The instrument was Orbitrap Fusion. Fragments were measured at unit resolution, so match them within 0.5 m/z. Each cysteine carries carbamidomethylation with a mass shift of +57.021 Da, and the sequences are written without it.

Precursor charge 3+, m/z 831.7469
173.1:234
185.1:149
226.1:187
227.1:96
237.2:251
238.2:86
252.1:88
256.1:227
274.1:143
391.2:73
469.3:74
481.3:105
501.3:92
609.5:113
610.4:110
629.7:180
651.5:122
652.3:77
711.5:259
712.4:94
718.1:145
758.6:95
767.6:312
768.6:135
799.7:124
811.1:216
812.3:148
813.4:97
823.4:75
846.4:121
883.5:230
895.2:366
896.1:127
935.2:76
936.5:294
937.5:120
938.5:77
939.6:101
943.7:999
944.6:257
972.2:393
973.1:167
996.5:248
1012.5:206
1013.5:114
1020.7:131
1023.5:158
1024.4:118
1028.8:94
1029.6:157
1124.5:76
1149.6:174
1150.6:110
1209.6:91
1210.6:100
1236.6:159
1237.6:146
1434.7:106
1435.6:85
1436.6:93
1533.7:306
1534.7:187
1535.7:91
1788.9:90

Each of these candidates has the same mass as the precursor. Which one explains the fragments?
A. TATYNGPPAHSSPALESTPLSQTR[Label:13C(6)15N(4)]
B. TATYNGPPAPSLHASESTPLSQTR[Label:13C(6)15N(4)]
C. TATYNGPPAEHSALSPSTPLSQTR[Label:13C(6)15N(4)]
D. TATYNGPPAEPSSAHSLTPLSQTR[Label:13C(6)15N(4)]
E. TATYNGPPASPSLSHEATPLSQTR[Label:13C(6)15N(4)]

Option: E; peptide: TATYNGPPASPSLSHEATPLSQTR[Label:13C(6)15N(4)]. Counting the matched b and y ions gives 14 for A, 15 for B, 14 for C, 17 for D and 21 for E.

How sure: 0.99
What each peak is: b2 at 173.1 | y1 at 185.1 | b3-18 at 256.1 | b3 at 274.1 | y4 at 501.3 | b13^2 or y18^3 at 629.7 | y6 at 711.5 | y6+i at 712.4 | y14-18^2 at 758.6 | y14^2 at 767.6 | y15^2 at 811.1 | y7 at 812.3 | y7+i at 813.4 | y16^2 at 846.4 | y8 at 883.5 | y17^2 at 895.2 | y18-17^2 at 935.2 | y18^2 at 943.7 | y19^2 at 972.2 | y9 at 1012.5 | y9+i at 1013.5 | y20^2 at 1028.8 | y10 at 1149.6 | y10+i at 1150.6 | y11 at 1236.6 | y11+i at 1237.6 | y13 at 1436.6 | y14 at 1533.7 | y14+i at 1534.7 | y17 at 1788.9